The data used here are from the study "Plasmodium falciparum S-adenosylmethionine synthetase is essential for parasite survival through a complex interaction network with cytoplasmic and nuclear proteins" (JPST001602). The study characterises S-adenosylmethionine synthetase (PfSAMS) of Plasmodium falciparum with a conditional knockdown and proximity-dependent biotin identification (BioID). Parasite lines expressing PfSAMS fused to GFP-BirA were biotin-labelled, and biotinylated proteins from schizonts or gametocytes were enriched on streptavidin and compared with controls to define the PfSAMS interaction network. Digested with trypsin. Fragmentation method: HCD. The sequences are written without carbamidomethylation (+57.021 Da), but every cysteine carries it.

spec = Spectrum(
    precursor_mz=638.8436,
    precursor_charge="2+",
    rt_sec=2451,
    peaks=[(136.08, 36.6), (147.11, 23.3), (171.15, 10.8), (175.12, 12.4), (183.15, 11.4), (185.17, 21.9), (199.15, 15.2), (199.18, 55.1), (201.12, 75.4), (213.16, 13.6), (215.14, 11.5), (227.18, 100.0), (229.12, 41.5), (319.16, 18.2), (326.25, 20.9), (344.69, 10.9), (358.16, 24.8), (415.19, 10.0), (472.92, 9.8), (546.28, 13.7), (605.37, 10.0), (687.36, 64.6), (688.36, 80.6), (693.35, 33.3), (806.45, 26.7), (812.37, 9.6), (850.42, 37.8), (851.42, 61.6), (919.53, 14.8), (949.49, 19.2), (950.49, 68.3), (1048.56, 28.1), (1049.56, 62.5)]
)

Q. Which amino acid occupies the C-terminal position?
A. The residue is lysine (K).

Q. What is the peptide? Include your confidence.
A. DLELLFNIGDK
Match probability: 0.99

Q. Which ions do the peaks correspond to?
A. 147.11 [y1] | 319.16 [y3] | 546.28 [y5] | 693.35 [y6] | 806.45 [y7] | 919.53 [y8] | 1048.56 [y9] | 229.12 [b2] | 358.16 [b3] | 201.12 [a2]
Apparently also in the isolation window: LLVVYPWTQR [z=2] - 175.12 [y1] | 227.18 [b2] | 326.25 [b3] | 687.36 [y5] | 850.42 [y6] | 949.49 [y7]